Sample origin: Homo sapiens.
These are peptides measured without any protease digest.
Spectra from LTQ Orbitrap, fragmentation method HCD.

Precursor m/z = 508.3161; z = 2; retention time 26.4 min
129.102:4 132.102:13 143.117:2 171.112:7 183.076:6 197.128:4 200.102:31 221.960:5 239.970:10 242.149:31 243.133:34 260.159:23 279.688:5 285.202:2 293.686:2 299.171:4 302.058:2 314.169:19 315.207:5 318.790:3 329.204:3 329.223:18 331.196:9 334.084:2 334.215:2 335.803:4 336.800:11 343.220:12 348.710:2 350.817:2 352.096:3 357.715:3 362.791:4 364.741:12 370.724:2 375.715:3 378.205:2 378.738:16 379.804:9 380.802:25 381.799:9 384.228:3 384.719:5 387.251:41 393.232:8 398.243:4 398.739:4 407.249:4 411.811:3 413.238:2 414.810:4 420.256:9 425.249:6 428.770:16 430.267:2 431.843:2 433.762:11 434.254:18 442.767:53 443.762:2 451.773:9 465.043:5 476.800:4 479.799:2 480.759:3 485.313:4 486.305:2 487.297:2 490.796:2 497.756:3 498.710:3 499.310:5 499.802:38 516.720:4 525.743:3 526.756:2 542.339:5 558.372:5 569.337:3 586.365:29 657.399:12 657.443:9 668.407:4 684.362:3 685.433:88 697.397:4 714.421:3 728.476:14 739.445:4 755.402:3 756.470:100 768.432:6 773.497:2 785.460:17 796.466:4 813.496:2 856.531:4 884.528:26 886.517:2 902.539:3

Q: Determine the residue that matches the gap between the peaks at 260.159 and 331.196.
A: Observed difference: 71.037. Matching residue: alanine (A). Residue mass: 71.037.

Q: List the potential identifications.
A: KRTTVVAQL [0.99]

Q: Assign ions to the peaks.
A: b7+ 756.470, b6+ 685.433, b8++ 442.767, parent-NH3++ 499.802, y2-NH3+ 243.133, y2-H2O+ 242.149, internal-AQ 200.102, b5+ 586.365, b8+ 884.528, y2+ 260.159, y3-NH3+ 314.169, b8-NH3++ 434.254, b7++ 378.738, a7+ 728.476, y1+ 132.102, b6++ 343.220, b8-H2O++ 433.762, y3+ 331.196, internal-VA 171.112, a5+ 558.372, parent-H2O++ 499.310, internal-VAQ 299.171, b7-NH3+ 739.445, b6-NH3+ 668.407, a8+ 856.531, b5-NH3+ 569.337, y4+ 430.267, internal-VA-CO 143.117, b5++ 293.686, b6-H2O++ 334.215, y4-NH3+ 413.238, b4+ 487.297, b2+ 285.202

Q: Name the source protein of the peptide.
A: Eukaryotic translation initiation factor 3 subunit E (EIF3E, P60228), residues 73 to 81.